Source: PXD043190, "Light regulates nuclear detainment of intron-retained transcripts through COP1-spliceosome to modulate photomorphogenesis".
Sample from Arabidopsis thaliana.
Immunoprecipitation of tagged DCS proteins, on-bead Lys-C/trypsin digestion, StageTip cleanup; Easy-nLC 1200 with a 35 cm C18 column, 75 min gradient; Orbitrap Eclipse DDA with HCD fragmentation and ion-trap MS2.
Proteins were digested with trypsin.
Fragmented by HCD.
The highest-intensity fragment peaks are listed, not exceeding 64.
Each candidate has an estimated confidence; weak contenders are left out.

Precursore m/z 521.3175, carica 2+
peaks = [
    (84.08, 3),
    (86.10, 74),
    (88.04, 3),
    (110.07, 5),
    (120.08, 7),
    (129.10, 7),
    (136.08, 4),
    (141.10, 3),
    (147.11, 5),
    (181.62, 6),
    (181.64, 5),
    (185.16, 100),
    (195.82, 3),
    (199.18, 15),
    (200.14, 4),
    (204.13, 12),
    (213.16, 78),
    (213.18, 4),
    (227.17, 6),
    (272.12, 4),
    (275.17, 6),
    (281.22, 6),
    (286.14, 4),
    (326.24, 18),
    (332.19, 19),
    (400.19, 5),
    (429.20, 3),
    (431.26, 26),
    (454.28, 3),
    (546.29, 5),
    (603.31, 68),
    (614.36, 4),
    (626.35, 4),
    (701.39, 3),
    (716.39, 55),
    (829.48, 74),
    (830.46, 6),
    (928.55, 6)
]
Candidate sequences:
1. LVLLGDVGAGK [0.99]
Elemental formula: C47H84N12O14
Backbone bonds with an ion: 10 of 10
Precursor neutral mass: 1040.620 Da
Residues the ladder does not order: none
Labelled peaks: 185.16 [a2], 213.16 [b2], 829.48 [y9], 86.10 [immonium L/I], 603.31 [y7], 716.39 [y8], 431.26 [y5], 332.19 [y4], 326.24 [b3], 199.18 [LL-CO internal], 204.13 [y2], 129.10 [y1-H2O], 227.17 [LL internal], 275.17 [y3], 928.55 [y10], 147.11 [y1], 546.29 [y6], 286.14 [LGD internal], 272.12 [GDV internal], 84.08 [immonium K-NH3], 88.04 [immonium D]